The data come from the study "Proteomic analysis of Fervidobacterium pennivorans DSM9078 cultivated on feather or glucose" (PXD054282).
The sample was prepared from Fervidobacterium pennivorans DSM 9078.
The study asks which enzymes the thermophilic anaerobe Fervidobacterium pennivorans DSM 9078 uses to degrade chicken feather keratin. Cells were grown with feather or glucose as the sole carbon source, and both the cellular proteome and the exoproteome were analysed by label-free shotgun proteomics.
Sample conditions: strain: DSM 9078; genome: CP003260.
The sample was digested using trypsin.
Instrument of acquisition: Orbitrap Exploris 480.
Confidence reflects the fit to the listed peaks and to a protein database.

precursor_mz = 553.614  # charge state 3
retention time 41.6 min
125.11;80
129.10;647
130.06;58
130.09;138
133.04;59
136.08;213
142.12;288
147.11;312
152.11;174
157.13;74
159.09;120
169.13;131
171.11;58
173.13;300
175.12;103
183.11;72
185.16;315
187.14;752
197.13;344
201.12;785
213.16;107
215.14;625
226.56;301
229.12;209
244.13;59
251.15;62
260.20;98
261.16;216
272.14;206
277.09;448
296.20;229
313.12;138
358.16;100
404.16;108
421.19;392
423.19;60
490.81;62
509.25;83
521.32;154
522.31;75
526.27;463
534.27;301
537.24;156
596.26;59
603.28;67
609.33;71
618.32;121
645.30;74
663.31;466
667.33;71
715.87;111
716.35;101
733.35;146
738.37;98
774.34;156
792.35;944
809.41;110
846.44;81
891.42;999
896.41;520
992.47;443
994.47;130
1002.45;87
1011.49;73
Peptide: DIPKGHW[+15.9949]AESFVTR
Estimated confidence: 0.40
Precursor neutral mass: 1657.820 Da
Fragment matches: y1 at 175.12, y4 at 522.31, y5 at 609.33, y6 at 738.37, y7 at 809.41, y8 at 1011.49, y10(2+) at 603.28, y11(2+) at 667.33, b2 at 229.12, y8-NH3 at 994.47, a2 at 201.12, W immonium at 159.09